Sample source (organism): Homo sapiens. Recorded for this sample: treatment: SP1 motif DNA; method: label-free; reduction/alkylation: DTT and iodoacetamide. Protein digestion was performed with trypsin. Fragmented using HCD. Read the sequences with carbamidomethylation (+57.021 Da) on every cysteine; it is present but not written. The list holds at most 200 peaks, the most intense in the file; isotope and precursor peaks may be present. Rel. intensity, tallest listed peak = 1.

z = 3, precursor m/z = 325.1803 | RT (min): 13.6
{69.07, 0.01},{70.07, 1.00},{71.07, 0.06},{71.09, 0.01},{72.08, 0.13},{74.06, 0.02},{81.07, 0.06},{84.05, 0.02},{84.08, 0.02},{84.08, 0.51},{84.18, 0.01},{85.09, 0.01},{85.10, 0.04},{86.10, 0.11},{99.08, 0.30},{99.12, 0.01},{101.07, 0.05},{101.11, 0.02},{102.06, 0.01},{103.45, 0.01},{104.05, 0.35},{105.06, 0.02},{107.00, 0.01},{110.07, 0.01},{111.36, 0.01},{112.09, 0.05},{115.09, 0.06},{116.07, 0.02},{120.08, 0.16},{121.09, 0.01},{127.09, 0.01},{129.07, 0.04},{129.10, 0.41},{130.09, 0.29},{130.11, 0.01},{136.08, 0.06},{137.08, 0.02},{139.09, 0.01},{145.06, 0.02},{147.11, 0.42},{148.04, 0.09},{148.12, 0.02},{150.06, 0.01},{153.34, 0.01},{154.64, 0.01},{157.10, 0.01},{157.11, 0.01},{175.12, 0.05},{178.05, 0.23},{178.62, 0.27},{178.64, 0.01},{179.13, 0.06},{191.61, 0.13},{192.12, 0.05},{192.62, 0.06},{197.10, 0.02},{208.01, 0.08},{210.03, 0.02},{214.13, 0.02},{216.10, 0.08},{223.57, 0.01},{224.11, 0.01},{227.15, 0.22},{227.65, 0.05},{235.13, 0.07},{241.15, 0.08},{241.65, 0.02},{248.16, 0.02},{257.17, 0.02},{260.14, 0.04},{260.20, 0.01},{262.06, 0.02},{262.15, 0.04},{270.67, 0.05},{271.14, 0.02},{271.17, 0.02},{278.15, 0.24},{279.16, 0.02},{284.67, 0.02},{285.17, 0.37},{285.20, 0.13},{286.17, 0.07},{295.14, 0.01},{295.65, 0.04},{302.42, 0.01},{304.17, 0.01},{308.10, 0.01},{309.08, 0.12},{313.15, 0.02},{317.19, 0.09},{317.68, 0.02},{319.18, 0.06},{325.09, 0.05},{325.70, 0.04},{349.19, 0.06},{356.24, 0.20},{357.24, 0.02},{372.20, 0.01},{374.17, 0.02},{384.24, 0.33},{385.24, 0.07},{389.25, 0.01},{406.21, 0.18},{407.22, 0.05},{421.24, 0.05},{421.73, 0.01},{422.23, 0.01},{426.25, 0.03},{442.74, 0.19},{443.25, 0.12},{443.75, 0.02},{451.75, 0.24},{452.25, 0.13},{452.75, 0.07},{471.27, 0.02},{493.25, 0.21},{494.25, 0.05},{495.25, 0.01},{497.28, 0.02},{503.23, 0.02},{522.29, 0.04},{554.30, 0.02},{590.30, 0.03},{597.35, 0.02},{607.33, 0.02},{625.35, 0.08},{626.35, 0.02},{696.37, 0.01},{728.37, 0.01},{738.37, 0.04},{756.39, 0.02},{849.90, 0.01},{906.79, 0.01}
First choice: AGRVPSGAMK
Reliability: 0.99
Modified residues: none; Chemical formula: C40H72N14O12S; Theoretical neutral mass: 972.5175 Da; Explained intensity: 66%; Cleavages seen: 9 of 9; Protein match: Myc-associated zinc finger protein (MAZ, P56270); Protein positions: 217-226; Measured neutral mass: 972.519 Da
Peak labels: 70.07 imm(P) | 84.08 imm(K-NH3) | 147.11 y(1) | 129.10 y(1)-H2O | 285.17 b(3) | 104.05 imm(M) | 384.24 b(4) | 130.09 y(1)-NH3 | 451.75 y(9)++ | 278.15 y(2) | 493.25 y(5) | 356.24 a(4) | 442.74 y(9)-H2O++ | 406.21 y(4) | 452.25 y(9)++ iso1 | 72.08 imm(V) | 443.25 y(9)-H2O++ iso1 | 216.10 internal SGA | 241.15 b(5)++ | 625.35 b(7) | 286.17 b(3) iso1 | 452.75 y(9)++ iso2 | 385.24 b(4) iso1 | 71.07 imm(P) iso1 | 192.62 b(4)++ | 319.18 precursor-H2O+++ | 349.19 y(3) | 101.07 a(2) | 407.22 y(4) iso1 | 112.09 imm(R-NH3) | 494.25 y(5) iso1 | 295.65 y(6)++ | 260.14 y(2)-H2O | 129.07 b(2) | 590.30 y(6) | 597.35 a(7) | 279.16 y(2) iso1 | 443.75 y(9)-H2O++ iso2 | 148.12 y(1) iso1 | 214.13 internal GR | 626.35 b(7) iso1 | 145.06 internal SG | 101.11 imm(K) | 241.65 b(5)++ iso1 | 607.33 b(7)-H2O | 284.67 b(6)++ | 313.15 internal PSGA | 257.17 a(3) | 74.06 y(1)++ | 357.24 a(4) iso1 | 105.06 imm(M) iso1 | 304.17 b(7)-H2O++ | 85.09 imm(K-NH3) iso1 | 130.11 y(1)-H2O iso1